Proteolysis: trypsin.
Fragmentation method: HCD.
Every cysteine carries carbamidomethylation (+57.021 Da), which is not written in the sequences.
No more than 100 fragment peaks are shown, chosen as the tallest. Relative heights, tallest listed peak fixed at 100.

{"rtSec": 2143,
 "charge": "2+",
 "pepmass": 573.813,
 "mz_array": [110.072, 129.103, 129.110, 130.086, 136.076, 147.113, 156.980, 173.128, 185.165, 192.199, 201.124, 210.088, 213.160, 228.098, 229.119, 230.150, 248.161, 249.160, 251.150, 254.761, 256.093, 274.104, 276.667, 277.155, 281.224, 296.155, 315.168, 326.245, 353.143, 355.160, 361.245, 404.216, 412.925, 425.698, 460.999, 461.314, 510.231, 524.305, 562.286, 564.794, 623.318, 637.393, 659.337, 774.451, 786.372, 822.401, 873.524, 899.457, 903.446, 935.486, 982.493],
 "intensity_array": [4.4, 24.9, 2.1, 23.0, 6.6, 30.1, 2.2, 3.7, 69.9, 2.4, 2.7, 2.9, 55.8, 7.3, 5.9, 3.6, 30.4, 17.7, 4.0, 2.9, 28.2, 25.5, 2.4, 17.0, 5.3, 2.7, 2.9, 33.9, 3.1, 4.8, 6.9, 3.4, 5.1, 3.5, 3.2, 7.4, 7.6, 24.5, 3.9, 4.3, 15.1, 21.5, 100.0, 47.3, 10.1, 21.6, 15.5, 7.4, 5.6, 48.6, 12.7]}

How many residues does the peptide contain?
It contains 10 residues.

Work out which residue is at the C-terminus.
Lysine, i.e. K.

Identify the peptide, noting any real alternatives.
N[+0.9840]GTVHLYLTK
Posterior probability: 99%

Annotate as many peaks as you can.
H immonium = 110.07, y1-H2O = 129.10, y1-NH3 = 130.09, Y immonium = 136.08, y1 = 147.11, internal TV-CO = 173.13, internal TV = 201.12, y2-H2O = 230.15, y2 = 248.16, internal LY-CO = 249.16, internal HL = 251.15, b3-H2O = 256.09, b3 = 274.10, internal LY = 277.16, b4-H2O = 355.16, y3 = 361.25, b5 = 510.23, y4 = 524.31, b6 = 623.32, y5 = 637.39, y6 = 774.45, b7 = 786.37, y7 = 873.52, b8 = 899.46, b9-H2O = 982.49

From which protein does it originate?
Suppressor of cytokine signaling 2 (SOCS2, O14508), residues 145 to 154.